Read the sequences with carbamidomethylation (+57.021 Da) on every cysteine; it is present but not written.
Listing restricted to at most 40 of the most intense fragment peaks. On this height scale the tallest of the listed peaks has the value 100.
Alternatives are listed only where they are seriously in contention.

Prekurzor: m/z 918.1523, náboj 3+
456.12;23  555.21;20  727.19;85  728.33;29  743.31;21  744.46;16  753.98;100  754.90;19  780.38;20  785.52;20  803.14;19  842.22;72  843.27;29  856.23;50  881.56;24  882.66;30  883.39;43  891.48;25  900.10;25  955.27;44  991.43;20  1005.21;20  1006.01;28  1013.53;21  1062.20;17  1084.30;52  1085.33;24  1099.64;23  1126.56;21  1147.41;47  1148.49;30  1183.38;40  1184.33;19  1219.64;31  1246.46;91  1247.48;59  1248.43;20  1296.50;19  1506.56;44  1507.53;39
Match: no reliable match
Measured neutral mass: 2751.435 Da

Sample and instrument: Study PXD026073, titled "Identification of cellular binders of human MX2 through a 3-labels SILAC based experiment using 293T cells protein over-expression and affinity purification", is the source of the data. Sample species: Homo sapiens. Recorded for this sample: strain: 293T; material: cell lysate; extract: streptavidin affinity purification. Proteolysis was carried out with trypsin. Spectra were acquired on LTQ Orbitrap Velos. MS2 resolution: low (0.5 m/z tolerance).